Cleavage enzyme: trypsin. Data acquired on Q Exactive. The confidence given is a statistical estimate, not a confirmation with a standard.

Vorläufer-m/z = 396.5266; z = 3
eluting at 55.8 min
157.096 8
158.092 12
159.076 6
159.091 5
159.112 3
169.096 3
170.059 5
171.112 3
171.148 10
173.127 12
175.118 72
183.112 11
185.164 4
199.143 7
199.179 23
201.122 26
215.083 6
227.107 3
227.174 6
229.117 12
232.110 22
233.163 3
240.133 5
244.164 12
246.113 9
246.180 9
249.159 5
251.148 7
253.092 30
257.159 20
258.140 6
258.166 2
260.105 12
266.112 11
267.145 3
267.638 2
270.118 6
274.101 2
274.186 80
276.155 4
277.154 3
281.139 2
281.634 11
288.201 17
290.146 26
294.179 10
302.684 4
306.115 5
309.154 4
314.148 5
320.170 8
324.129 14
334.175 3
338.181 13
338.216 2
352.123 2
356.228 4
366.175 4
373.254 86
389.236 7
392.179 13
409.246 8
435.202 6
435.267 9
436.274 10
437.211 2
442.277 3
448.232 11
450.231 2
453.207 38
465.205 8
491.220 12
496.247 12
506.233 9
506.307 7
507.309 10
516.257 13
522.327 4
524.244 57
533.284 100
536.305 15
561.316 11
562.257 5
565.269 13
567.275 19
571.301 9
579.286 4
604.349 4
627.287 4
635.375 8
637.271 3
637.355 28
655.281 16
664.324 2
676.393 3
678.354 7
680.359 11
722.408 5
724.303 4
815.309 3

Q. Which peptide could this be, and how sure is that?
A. SLHDAMC(cam)VVR - 99%

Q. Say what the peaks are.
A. y1-NH3+ = 158.092 | int(VV-CO) = 171.148 | a2+ = 173.127 | y1+ = 175.118 | b2-H2O+ = 183.112 | int(VV) = 199.143 | b2+ = 201.122 | b4++ = 227.107 | int(C(cam)V-CO) = 232.110 | int(LH) = 251.148 | int(HD) = 253.092 | y2-NH3+ = 257.159 | int(C(cam)V) = 260.105 | y4++ = 267.145 | y2+ = 274.186 | b3-H2O+ = 320.170 | int(HDA) = 324.129 | b3+ = 338.181 | y3-NH3+ = 356.228 | int(LHD) = 366.175 | y3+ = 373.254 | int(LHDA) = 437.211 | b4+ = 453.207 | a5+ = 496.247 | b5-H2O+ = 506.233 | y4-NH3+ = 516.257 | b5+ = 524.244 | y4+ = 533.284 | a6+ = 627.287 | b6-H2O+ = 637.271 | b6+ = 655.281 | y5+ = 664.324 | b7+ = 815.309

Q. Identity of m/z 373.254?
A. What appears at m/z 373.254 is y3+, namely the last 3 residues (VVR), charge 1+.

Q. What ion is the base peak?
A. m/z 533.284 is due to y4+, that is, the last 4 residues (CVVR), charge 1+.

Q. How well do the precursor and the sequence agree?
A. The calculated m/z is 396.5268, so the error is -0.6 ppm.